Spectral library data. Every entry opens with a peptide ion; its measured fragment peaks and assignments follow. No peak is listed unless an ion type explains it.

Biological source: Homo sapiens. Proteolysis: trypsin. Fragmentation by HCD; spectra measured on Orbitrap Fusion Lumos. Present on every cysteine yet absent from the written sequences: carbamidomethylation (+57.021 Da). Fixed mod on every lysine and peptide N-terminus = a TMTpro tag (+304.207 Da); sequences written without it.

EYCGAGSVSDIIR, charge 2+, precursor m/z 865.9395
158.093 <4> y1-NH3
175.119 <47> y1
271.177 <11> y2-NH3
288.203 <7> y2
305.215 <10> cleaved tag
384.261 <4> y3-NH3
401.287 <100> y3
406.263 <10> a1
434.258 <53> b1
516.314 <6> y4
597.322 <20> b2
603.347 <9> y5
702.415 <5> y6
729.357 <6> a3
757.352 <17> b3
814.373 <12> b4
846.468 <17> y8
856.934 <35> parent-H2O^2
885.410 <21> b5
917.505 <9> y9
942.432 <11> b6
974.526 <32> y10
1011.453 <12> b7-H2O
1029.464 <18> b7
1110.522 <5> b8-H2O
1128.533 <12> b8
1134.556 <28> y11
1215.565 <5> b9
1297.620 <75> y12
1312.577 <4> b10-H2O
1330.590 <62> b10
1443.674 <16> b11
Probability: 99%

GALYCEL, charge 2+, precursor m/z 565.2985
136.076 <39> immonium Y
243.134 <25> y2-H2O
261.145 <1> y2
262.086 <8> int. CE-CO
272.070 <1> int. CE-H2O
290.080 <15> int. CE
296.106 <1> int. YC-CO
305.214 <2> cleaved tag
324.101 <3> int. YC
362.236 <7> b1
403.165 <4> y3-H2O
405.279 <4> a2
421.175 <3> y3
433.273 <37> b2
453.144 <1> int. YCE
518.363 <11> a3
546.357 <100> b3
681.426 <14> a4
709.420 <44> b4
841.455 <7> a5
869.450 <9> b5
970.497 <2> a6
998.493 <3> b6
Probability: 98%

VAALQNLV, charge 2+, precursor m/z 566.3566
231.170 <10> y2
305.213 <5> cleaved tag
356.193 <4> int. LQN
376.289 <3> a1
404.283 <16> b1
475.320 <25> b2
546.358 <100> b3
631.447 <3> a4
659.442 <43> b4
787.500 <16> b5
901.539 <5> b6
Probability: 98%